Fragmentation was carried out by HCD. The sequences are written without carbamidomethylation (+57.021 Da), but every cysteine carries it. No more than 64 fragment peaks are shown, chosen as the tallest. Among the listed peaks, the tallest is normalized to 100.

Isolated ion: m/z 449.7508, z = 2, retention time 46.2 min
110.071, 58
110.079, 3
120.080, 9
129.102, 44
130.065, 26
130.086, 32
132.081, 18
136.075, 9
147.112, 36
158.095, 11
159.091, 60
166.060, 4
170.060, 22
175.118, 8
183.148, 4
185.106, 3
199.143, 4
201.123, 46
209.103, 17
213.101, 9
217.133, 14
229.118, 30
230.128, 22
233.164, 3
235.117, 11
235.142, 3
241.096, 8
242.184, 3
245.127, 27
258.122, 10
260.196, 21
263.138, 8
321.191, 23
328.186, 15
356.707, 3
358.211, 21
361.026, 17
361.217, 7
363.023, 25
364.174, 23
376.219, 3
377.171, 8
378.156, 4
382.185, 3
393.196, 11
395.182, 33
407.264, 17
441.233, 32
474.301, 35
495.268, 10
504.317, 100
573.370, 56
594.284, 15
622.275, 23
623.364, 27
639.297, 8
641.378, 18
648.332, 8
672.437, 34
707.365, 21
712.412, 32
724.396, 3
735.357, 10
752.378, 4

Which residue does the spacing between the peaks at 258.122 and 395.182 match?
With a residue mass of 137.059, histidine (H) matches the gap of 137.060.

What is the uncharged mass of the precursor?
Multiplying (m/z − 1.00728) by 2 gives a neutral mass of 897.487 Da.

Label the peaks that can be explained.
147.112: y1 +K; 260.196: y2 +L; 407.264: y3 +F; 504.317: y4 +P; 641.378: y5 +H; 321.191: y5^2; 712.412: y6 +A; 356.707: y6^2; 258.122: b2 +WA; 395.182: b3 +H; 639.297: b5 +PF; 129.102: y1-18; 130.086: y1-17; 242.184: y2-18; 377.171: b3-18; 230.128: a2; 441.233: prec-17^2; 209.103: int. AH; 217.133: int. PF-28; 235.117: int. HP; 245.127: int. PF; 358.211: int. PFL; 382.185: int. HPF; 495.268: int. HPFL; 110.071: H immonium; 120.080: F immonium; 159.091: W immonium

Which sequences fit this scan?
WAHPFLK (firm)

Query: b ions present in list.
b2, b3 and b5.